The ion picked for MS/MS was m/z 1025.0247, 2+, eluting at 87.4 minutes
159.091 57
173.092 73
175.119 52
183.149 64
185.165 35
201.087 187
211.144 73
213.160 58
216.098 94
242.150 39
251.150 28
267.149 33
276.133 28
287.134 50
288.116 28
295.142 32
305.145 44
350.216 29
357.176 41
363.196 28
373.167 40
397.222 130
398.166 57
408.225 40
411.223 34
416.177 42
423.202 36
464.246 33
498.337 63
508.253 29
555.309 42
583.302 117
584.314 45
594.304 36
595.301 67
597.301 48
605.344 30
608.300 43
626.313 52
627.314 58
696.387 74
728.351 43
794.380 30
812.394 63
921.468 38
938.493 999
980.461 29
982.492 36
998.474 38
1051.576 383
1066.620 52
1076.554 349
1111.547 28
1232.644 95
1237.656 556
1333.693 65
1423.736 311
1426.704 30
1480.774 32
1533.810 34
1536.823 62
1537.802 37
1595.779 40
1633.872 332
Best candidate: AESQPLWWIPLTYTTSR [0.99]
Precursor mass error: -0.9 ppm; Bonds covered: 13 of 16; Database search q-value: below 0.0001; Neutral mass: 2048.035 Da; Stretches of unproven order: A1-E2, P10-L11, T15-S16
Ion assignments: [(159.09, "imm. W"), (173.09, "a2"), (175.12, "y1"), (183.15, "int. PL-CO"), (201.09, "b2"), (211.14, "int. PL"), (216.10, "int. SQ"), (288.12, "b3"), (363.20, "y3"), (373.17, "int. WW"), (397.22, "int. PLW"), (398.17, "b4-H2O"), (416.18, "b4"), (464.25, "y4"), (583.30, "int. PLWW"), (608.30, "b6-H2O"), (626.31, "b6"), (627.31, "y5"), (696.39, "int. PLWWI"), (728.35, "y6"), (794.38, "b7-H2O"), (812.39, "b7"), (921.47, "y8-NH3"), (938.49, "y8"), (980.46, "b8-H2O"), (998.47, "b8"), (1051.58, "y9"), (1111.55, "b9"), (1237.66, "y10"), (1423.74, "y11"), (1536.82, "y12"), (1633.87, "y13")]
Further peaks fit a co-eluting peptide: VILQDFTGVPAVVDFAAMR (2+, m/z 1025.05): b2 213.16, y5 595.30, y10 1076.55, y12 1232.64, y13 1333.69, y15 1595.78

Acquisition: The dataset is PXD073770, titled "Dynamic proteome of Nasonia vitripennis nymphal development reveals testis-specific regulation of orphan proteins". Sample species: Nasonia vitripennis. Peptides were generated by digestion with trypsin. Note that the instrument was Q Exactive HF.